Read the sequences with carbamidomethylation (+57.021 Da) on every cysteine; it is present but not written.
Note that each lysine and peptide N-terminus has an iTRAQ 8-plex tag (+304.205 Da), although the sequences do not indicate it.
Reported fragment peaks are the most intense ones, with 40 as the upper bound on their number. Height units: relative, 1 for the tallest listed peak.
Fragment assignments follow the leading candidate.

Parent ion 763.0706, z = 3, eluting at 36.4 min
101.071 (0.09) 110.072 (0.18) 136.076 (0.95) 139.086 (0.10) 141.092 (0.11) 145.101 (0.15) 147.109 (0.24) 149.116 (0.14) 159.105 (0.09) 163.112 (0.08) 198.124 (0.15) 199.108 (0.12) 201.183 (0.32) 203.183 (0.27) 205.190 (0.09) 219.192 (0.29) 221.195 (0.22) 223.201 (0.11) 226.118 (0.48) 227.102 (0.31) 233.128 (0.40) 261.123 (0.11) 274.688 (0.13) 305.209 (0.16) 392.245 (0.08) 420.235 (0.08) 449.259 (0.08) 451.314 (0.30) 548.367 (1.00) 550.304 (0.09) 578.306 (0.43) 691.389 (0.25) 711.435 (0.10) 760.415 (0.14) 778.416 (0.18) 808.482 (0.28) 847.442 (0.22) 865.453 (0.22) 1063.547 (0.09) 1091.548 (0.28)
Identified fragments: 451.314 (y1), 548.367 (y2), 274.688 (y2^2), 711.435 (y3), 808.482 (y4), 392.245 (b1), 449.259 (b2), 578.306 (b3), 691.389 (b4), 778.416 (b5), 865.453 (b6), 1091.548 (b8), 760.415 (b5-H2O), 847.442 (b6-H2O), 550.304 (a3), 1063.547 (a8), 198.124 (internal PQ-CO), 199.108 (internal PE-CO), 226.118 (internal PQ), 227.102 (internal PE), 233.128 (internal YP-CO), 261.123 (internal YP), 101.071 (immonium Q), 136.076 (immonium Y), 305.209 (tag ion)
Top candidate: SGELSSPEYPQPYPK
Estimated confidence: 0.99
Molecular formula: C90[13C]14H159N23[15N]2O32
Precursor error: -4.1 ppm
Neutral mass: 2286.190 Da
Order not shown by the fragments: P7-E8, Y9-Q11

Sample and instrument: The biological material was derived from Capra hircus. Sample conditions: strain: Anhui white goat; material: ovary; itraq mix: prepubertal and pubertal ovaries. For digestion, trypsin was used. Instrument of acquisition: Q Exactive HF.